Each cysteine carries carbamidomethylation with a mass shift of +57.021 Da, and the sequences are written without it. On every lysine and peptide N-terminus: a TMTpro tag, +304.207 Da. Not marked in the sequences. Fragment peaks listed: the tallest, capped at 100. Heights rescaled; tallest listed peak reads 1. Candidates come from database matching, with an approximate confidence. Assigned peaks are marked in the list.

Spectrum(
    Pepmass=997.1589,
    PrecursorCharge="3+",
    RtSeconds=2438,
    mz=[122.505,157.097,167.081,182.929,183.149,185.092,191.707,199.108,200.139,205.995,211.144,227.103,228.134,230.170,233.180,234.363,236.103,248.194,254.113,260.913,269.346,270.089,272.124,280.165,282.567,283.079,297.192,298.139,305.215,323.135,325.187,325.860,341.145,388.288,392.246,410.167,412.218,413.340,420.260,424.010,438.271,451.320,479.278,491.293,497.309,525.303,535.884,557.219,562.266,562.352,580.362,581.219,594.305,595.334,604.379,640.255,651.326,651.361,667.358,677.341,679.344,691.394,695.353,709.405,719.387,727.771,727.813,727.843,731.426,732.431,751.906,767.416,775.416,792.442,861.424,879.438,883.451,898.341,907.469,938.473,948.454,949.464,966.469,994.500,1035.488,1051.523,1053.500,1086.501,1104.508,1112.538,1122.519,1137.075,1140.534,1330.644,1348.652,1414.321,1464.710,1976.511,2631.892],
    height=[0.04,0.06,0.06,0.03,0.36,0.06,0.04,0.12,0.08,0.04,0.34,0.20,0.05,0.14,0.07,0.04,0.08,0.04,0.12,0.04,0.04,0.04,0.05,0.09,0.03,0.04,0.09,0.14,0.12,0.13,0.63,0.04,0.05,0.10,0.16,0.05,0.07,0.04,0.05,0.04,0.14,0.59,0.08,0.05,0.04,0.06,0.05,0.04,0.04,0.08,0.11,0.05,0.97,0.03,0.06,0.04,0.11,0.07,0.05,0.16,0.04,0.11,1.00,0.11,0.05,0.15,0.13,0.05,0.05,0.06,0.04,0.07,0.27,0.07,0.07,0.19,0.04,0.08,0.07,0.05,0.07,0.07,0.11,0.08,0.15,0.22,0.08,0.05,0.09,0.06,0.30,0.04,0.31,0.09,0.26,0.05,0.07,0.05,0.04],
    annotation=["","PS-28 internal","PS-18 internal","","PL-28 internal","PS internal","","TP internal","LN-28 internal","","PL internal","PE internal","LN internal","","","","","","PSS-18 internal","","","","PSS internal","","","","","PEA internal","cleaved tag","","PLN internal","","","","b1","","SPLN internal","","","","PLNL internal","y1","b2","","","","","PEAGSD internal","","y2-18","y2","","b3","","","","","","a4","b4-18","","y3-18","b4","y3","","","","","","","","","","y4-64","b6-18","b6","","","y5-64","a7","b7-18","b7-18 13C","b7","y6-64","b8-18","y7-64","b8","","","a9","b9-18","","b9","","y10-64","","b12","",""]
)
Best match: SSDTPSSSSPLNLPEAGSDM[+15.9949]EEK 90%
Mods: oxidation on M20; Molecular formula: C111[13C]14H203N27[15N]4O50S; Calculated monoisotopic mass: 2988.4367 Da; Matched intensity: 71%; Bonds covered: 12 of 22; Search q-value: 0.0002; Species: Rattus norvegicus; Neutral mass: 2988.455 Da; Order not fixed by the main ion series: P5-S6, P10-N12, L13-M20

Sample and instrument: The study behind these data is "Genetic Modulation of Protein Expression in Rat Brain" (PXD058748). The origin of the sample is Rattus norvegicus. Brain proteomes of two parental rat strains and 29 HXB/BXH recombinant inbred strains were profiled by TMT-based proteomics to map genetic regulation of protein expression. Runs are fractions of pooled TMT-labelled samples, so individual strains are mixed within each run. Experimental condition: material: whole brain. The proteins had been digested by trypsin. How were the spectra acquired? On Orbitrap Fusion, using HCD.